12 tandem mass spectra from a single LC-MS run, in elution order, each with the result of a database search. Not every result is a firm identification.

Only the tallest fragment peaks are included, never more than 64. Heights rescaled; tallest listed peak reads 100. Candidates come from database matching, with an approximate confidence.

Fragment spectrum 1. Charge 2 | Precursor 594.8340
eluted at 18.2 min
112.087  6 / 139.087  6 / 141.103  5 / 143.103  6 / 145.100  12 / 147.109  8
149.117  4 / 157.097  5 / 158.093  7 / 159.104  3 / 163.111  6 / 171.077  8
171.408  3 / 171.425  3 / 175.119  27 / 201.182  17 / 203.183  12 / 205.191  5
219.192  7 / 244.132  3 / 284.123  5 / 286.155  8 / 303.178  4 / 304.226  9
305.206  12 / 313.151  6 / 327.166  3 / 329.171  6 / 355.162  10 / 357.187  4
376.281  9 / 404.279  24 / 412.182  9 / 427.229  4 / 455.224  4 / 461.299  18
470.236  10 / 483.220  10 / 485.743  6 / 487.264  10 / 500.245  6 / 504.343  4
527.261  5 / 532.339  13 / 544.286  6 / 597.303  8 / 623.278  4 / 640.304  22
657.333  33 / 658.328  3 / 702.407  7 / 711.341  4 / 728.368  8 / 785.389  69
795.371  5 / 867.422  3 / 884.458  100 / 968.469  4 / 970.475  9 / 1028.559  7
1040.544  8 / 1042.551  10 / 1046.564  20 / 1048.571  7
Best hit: [iTRAQ8plex]-VGAP[Oxidation]GP[Oxidation]AGAR, 75%
Labelled peaks: {"immonium R-NH3": 112.09, "y1-NH3": 158.09, "internal P[Oxidation]G": 171.08, "y1": 175.12, "y5²⁺": 244.13, "internal P[Oxidation]GP[Oxidation]": 284.12, "y3-NH3": 286.16, "y3": 303.18, "internal P[Oxidation]AGA": 313.15, "y7²⁺": 329.17, "internal AP[Oxidation]GP[Oxidation]": 355.16, "y4-NH3": 357.19, "a1": 376.28, "b1": 404.28, "internal P[Oxidation]GP[Oxidation]AG": 412.18, "b2": 461.30, "y5-NH3": 470.24, "internal P[Oxidation]GP[Oxidation]AGA": 483.22, "y5": 487.26, "a3": 504.34, "y6-NH3": 527.26, "b3": 532.34, "y6": 544.29, "y7-NH3": 640.30, "y7": 657.33, "b5": 702.41, "y8-NH3": 711.34, "y8": 728.37, "y9": 785.39}

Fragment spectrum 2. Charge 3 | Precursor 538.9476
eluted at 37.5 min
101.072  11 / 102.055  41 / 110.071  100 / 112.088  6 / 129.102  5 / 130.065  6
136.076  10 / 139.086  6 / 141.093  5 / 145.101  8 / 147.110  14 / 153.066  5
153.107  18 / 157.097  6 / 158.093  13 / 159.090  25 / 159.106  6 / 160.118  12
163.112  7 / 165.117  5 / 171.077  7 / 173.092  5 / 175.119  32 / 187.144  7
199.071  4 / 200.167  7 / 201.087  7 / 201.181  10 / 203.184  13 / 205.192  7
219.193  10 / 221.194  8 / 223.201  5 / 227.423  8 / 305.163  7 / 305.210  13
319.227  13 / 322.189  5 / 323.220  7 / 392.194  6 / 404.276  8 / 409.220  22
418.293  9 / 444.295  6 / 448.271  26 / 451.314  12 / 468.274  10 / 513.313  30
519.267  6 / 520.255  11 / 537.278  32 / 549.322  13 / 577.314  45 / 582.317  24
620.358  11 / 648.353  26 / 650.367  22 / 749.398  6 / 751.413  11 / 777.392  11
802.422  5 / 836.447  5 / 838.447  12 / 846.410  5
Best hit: [iTRAQ8plex]-E[Methyl]EAESTLQSFR, 90%
Formula: C62[13C]7H111N18[15N]O25
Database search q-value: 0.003
Protein's organism: Capra hircus
Labelled peaks: {"immonium Q": 101.07, "immonium E": 102.06, "immonium R-NH3": 112.09, "y1-NH3": 158.09, "y1": 175.12, "y2-NH3": 305.16, "cleaved tag": 305.21, "y2": 322.19, "y3-NH3": 392.19, "y3": 409.22, "b1": 448.27, "y4-H2O": 519.27, "y4-NH3": 520.26, "y4": 537.28, "a2": 549.32, "b2": 577.31, "a3": 620.36, "b3": 648.35, "y5": 650.37, "a4": 749.40, "y6": 751.41, "b4": 777.39, "y7": 838.45, "b5-H2O": 846.41}

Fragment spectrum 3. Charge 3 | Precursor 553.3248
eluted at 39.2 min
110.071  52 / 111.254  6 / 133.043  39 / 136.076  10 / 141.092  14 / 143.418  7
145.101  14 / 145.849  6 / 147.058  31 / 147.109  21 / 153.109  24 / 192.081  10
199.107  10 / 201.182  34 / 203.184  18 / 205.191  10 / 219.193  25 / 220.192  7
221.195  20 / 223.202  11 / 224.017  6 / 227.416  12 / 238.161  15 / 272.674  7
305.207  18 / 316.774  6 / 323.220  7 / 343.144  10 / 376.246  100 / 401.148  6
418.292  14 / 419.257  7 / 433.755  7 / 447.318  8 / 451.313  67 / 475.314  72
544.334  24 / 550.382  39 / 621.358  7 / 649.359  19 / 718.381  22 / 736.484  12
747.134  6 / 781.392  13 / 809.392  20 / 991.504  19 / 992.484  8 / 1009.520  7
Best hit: [iTRAQ8plex]-AVC[Propionamide]C[Carbamidomethyl]LSVVK[iTRAQ8plex], 90%
Formula: C58[13C]14H128N18[15N]2O19S2
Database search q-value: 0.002
Labelled peaks: {"immonium C(cam)": 133.04, "b1": 376.25, "a2": 447.32, "y1": 451.31, "b2": 475.31, "y2": 550.38, "a3": 621.36, "b3": 649.36, "y4": 736.48, "a4": 781.39, "b4": 809.39, "b6-H2O": 991.50, "b6": 1009.52}

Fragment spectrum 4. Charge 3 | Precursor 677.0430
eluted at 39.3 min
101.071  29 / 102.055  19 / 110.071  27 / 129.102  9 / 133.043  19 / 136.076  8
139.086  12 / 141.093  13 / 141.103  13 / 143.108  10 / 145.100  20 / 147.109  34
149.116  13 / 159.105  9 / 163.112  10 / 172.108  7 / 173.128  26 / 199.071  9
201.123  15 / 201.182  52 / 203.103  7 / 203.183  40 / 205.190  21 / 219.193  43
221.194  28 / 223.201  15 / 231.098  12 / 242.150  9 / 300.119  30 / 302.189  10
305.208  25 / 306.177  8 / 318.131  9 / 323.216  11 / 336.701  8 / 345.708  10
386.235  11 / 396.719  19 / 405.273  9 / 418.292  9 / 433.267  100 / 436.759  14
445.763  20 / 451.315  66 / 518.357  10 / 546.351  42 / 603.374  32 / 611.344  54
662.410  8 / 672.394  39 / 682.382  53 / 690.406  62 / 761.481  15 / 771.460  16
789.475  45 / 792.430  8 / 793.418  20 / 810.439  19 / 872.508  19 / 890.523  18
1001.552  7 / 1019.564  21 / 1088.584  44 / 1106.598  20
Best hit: [iTRAQ8plex]-QIGSVTESLQAC[Carbamidomethyl]K[iTRAQ8plex], 70%; else [iTRAQ8plex]-QIGSVTESIQAC[Carbamidomethyl]K[iTRAQ8plex], 30%
I/L variants: identical fragment masses.
Labelled peaks (best match): {"immonium Q": 101.07, "immonium E": 102.06, "immonium C(cam)": 133.04, "internal VT-CO": 173.13, "internal VT": 201.12, "internal TE-CO": 203.10, "internal TE": 231.10, "internal LQ": 242.15, "internal TES-H2O": 300.12, "y2²⁺": 306.18, "internal TES": 318.13, "a1": 405.27, "b1": 433.27, "y1": 451.32, "a2": 518.36, "b2": 546.35, "b3": 603.37, "y2": 611.34, "a4": 662.41, "b4-H2O": 672.39, "y3": 682.38, "b4": 690.41, "a5": 761.48, "b5-H2O": 771.46, "b5": 789.48, "y4-H2O": 792.43, "y4-NH3": 793.42, "y4": 810.44, "b6-H2O": 872.51, "b6": 890.52, "b7-H2O": 1001.55, "b7": 1019.56, "b8-H2O": 1088.58, "b8": 1106.60}

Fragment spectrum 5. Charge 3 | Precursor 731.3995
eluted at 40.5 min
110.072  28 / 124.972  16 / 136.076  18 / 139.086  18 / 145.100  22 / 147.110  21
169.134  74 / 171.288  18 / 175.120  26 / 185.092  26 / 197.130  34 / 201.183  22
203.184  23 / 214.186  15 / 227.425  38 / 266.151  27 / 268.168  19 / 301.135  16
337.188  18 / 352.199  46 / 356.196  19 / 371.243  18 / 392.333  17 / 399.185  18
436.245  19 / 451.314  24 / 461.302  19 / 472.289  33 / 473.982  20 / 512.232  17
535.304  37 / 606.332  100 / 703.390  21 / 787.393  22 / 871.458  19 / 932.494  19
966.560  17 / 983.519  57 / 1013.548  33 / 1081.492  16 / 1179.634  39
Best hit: [iTRAQ8plex]-TEAPPAAAPVPVAEDVPRT, 90%
Formula: C90[13C]7H158N25[15N]O31
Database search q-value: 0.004
Cleavage: one end was not made by the enzyme
Labelled peaks: {"internal APP": 266.15, "internal APPA": 337.19, "y3-NH3": 356.20, "y4": 472.29, "internal PVAED": 512.23, "b2": 535.30, "b3": 606.33, "b4": 703.39, "y7": 787.39, "y9": 983.52, "b8": 1013.55, "y11": 1179.63}

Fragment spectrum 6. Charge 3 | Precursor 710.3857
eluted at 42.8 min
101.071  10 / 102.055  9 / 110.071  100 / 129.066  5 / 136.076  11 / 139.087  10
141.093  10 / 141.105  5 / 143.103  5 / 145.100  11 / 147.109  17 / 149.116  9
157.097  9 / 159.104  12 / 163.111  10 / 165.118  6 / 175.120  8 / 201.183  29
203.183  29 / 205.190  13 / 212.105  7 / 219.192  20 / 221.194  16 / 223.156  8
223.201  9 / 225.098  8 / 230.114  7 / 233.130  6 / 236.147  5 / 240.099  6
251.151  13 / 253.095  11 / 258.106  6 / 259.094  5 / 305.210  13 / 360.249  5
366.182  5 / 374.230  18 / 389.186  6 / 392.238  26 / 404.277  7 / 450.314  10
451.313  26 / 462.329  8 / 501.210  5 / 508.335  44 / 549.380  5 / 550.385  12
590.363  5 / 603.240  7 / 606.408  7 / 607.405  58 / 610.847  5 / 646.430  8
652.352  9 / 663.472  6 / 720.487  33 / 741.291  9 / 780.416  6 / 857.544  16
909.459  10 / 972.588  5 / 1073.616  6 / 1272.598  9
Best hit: not identified

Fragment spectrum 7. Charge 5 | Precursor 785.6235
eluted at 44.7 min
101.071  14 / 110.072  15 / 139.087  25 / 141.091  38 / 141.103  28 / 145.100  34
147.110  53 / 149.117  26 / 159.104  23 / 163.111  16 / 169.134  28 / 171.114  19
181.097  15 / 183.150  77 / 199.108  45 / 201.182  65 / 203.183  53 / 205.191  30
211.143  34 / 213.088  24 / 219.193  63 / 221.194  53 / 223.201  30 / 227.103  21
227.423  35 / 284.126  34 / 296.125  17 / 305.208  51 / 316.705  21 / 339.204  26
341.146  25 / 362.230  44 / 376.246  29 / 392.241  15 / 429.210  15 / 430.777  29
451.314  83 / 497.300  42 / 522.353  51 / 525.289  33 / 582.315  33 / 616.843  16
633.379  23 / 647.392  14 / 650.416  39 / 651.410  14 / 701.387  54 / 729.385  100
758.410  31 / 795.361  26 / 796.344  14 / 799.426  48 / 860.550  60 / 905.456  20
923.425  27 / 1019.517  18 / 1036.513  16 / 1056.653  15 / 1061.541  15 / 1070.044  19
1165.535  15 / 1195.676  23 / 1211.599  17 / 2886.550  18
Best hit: [iTRAQ8plex]-SNC[Propionamide]DQLEK[iTRAQ8plex]PDVETPADPTFTPVPIQAK[iTRAQ8plex], 70%
Labelled peaks: {"immonium Q": 101.07, "internal PIQ": 339.20, "b1": 392.24, "y5²⁺": 430.78, "y1": 451.31, "y2": 522.35, "y3-NH3": 633.38, "y3": 650.42, "b4": 795.36, "b8²⁺": 799.43, "y5": 860.55, "b10²⁺": 905.46, "b5": 923.43, "b12²⁺": 1019.52, "b6": 1036.51, "y7": 1056.65, "b13-NH3²⁺": 1061.54, "b13²⁺": 1070.04, "b7": 1165.54, "b16²⁺": 1211.60}

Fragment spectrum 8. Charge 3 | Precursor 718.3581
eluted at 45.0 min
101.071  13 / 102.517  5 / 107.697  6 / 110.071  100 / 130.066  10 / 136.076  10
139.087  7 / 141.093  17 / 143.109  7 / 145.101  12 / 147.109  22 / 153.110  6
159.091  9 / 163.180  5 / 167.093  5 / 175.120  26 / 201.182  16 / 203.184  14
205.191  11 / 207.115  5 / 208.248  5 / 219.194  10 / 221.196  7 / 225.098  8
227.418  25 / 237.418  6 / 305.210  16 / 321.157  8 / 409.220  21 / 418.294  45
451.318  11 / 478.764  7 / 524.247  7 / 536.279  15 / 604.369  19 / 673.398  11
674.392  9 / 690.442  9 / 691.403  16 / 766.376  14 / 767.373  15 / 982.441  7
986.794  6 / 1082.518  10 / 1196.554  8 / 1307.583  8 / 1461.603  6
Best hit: [iTRAQ8plex]-LWSHQDVTDLEDAYR at M+1, 99%
Formula: C88[13C]7H142N25[15N]O31
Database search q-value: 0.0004
Labelled peaks: {"immonium Q": 101.07, "immonium H": 110.07, "immonium Y": 136.08, "immonium W": 159.09, "y1": 175.12, "internal SH": 225.10, "cleaved tag": 305.21, "y2-NH3": 321.16, "y3": 409.22, "b1": 418.29, "b5²⁺": 478.76, "y4": 524.25, "b6²⁺": 536.28, "b2": 604.37, "b3-H2O": 673.40, "b3": 691.40, "y6": 766.38, "y6 13C": 767.37, "y8": 982.44, "y10": 1196.55, "y11-NH3": 1307.58}

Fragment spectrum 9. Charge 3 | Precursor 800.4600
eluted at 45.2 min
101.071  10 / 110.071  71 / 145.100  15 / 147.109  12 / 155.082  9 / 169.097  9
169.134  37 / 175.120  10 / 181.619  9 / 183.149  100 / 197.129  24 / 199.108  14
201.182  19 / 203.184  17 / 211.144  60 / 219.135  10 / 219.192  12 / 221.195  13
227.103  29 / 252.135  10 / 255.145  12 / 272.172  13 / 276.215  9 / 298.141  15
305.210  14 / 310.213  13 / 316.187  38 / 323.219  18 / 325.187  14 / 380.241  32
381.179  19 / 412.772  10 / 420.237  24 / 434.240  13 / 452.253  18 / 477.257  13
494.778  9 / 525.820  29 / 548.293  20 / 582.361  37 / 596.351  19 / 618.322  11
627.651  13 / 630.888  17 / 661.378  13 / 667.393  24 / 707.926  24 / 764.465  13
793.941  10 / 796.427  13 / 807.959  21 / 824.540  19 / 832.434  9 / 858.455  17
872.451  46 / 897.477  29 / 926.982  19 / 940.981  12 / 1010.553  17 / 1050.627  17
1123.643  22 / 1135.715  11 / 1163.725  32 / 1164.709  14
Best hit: [iTRAQ8plex]-SK[iTRAQ8plex]PELPPGLSPEATAPIS, 85%
Formula: C94[13C]14H179N25[15N]2O33
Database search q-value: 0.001
Protein's organism: Capra hircus
Cleavage: one end was not made by the enzyme
Labelled peaks: {"y2": 219.14, "cleaved tag": 305.21, "y3": 316.19, "b2²⁺": 412.77, "b4²⁺": 525.82, "b5²⁺": 582.36, "b6²⁺": 630.89, "b8²⁺": 707.93, "b9²⁺": 764.47, "b2": 824.54, "b4": 1050.63, "a5": 1135.72, "b5": 1163.73}

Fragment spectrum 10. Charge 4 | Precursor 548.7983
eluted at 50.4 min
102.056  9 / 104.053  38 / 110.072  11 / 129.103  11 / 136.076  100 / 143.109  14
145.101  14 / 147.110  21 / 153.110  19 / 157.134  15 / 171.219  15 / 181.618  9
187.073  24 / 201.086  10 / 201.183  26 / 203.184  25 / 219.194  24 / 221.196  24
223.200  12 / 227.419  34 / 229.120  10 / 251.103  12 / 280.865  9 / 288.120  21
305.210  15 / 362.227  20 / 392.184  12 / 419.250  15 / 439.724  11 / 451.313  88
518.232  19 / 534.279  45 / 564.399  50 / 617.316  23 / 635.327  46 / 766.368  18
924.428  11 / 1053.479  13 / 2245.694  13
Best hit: [iTRAQ8plex]-GGN[Deamidated]TMTGEAIDYLIK[iTRAQ8plex], 99%
Formula: C82[13C]14H158N22[15N]2O31S
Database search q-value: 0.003
Protein's organism: Capra hircus
Labelled peaks: {"immonium E": 102.06, "immonium M": 104.05, "immonium Y": 136.08, "internal EA": 201.09, "internal TGE": 288.12, "cleaved tag": 305.21, "b1": 362.23, "b2": 419.25, "y1": 451.31, "b3": 534.28, "y2": 564.40, "b4-H2O": 617.32, "b4": 635.33, "b5": 766.37, "b7": 924.43, "b8": 1053.48}

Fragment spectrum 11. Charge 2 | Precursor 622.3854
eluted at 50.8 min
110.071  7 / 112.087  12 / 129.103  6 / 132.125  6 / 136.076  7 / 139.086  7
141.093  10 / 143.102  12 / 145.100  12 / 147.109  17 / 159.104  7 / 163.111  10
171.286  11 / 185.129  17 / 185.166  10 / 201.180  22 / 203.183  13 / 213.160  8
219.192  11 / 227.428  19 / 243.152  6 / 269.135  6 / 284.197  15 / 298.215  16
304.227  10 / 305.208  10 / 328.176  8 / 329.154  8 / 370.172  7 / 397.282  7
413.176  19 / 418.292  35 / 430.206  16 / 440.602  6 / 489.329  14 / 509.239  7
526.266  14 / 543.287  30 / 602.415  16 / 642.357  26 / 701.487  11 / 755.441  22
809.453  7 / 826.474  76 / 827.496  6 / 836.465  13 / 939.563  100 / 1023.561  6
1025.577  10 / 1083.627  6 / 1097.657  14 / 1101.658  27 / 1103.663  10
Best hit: [iTRAQ8plex]-IALVITD[Dehydrated]GR, 65%; else [iTRAQ8plex]-IALVIT[Dehydrated]DGR, 20%
Localization is not certain.
Labelled peaks (best match): {"immonium R-NH3": 112.09, "internal ALV": 284.20, "y3": 329.15, "internal ALVI": 397.28, "y4-NH3": 413.18, "b1": 418.29, "y4": 430.21, "b2": 489.33, "y5-NH3": 526.27, "y5": 543.29, "b3": 602.42, "y6": 642.36, "b4": 701.49, "y7": 755.44, "y8-NH3": 809.45, "y8": 826.47}

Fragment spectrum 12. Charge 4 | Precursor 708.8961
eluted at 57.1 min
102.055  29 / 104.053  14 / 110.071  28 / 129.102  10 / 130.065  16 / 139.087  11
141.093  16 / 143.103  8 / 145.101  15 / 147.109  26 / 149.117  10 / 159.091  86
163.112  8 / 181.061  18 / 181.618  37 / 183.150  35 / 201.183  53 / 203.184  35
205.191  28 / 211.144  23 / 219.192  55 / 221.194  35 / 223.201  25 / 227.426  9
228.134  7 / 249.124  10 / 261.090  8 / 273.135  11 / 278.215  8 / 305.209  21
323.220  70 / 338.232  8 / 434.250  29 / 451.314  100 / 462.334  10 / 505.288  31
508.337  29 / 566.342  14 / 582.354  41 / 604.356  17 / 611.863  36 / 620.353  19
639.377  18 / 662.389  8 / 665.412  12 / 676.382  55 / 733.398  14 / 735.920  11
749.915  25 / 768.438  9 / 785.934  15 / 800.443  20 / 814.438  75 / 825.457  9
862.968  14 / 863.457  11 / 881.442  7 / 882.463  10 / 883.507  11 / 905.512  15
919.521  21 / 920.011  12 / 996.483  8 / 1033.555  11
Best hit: [iTRAQ8plex]-EAVEK[iTRAQ8plex]E[Carbamidomethyl]FEPLLNWMK[iTRAQ8plex], 45%; else [iTRAQ8plex]-EAVE[Carbamidomethyl]K[iTRAQ8plex]EFEPLLNWMK[iTRAQ8plex], 30%
Localization is not certain.
Labelled peaks (best match): {"immonium E": 102.06, "immonium M": 104.05, "immonium W": 159.09, "cleaved tag": 305.21, "b1": 434.25, "y1": 451.31, "b2": 505.29, "y2": 582.35, "b3": 604.36, "b6²⁺": 676.38, "b4": 733.40, "b7²⁺": 749.92, "y3": 768.44, "y14³⁺": 800.44, "b8²⁺": 814.44, "b9²⁺": 862.97}

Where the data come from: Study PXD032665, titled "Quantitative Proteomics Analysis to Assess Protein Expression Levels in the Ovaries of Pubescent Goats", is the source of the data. The sample analysed here came from Capra hircus. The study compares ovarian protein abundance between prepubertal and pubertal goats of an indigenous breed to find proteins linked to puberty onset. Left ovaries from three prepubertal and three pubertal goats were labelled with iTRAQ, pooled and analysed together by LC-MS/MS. Sample conditions: strain: Anhui white goat; material: ovary; itraq mix: prepubertal and pubertal ovaries. Proteins were subjected to digestion with trypsin. Acquisition was done on Q Exactive HF.